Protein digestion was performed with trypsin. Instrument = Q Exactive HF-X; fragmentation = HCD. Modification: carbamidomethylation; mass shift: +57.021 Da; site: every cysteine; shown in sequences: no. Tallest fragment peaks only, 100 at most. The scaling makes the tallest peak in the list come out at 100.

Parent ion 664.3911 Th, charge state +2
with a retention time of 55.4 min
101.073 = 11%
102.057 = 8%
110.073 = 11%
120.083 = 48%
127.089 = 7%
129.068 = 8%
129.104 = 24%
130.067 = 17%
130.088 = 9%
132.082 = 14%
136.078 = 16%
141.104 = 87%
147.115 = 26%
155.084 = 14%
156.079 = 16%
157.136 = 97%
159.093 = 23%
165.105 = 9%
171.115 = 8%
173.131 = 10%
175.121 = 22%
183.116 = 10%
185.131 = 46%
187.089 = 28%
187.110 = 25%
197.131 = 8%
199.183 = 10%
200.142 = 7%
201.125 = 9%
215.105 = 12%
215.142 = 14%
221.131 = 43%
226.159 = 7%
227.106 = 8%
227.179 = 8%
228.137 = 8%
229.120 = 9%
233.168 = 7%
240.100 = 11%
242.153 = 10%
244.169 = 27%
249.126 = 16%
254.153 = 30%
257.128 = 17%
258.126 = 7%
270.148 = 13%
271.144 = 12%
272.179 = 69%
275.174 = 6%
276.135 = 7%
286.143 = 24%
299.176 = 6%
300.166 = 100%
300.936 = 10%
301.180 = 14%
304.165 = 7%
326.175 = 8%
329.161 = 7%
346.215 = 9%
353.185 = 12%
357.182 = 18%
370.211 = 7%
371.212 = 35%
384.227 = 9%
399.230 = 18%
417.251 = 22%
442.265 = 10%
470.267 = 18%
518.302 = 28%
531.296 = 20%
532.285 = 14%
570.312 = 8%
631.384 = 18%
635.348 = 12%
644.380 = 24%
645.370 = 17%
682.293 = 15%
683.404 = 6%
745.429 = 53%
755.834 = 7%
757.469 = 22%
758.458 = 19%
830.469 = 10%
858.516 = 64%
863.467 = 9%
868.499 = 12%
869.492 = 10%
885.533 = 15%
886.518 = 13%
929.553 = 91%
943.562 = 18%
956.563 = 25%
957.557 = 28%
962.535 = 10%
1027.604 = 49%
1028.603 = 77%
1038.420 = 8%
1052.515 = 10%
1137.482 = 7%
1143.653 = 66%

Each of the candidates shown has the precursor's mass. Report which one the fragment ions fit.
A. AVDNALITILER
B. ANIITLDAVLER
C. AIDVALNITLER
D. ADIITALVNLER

C. Compare the matched b and y ions: 6 for A, 4 for B, 12 for C and 5 for D.

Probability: 0.99
Peak assignments:
102.057,immonium E
157.136,a2
175.121,y1
185.131,b2
286.143,int. DVA
299.176,int. ALN
304.165,y2
399.230,b4
417.251,y3
470.267,b5
518.302,y4
631.384,y5
745.429,y6
858.516,y7
929.553,y8
1143.653,y10
Probable second peptide in the scan: LWAAQLINAAQK (2+), giving y1 147.115, y2 275.174, y3 346.215, b3 371.212, y5 531.296, b5 570.312, y6 644.380, y7 757.469, y8 885.533, y9 956.563, y10 1027.604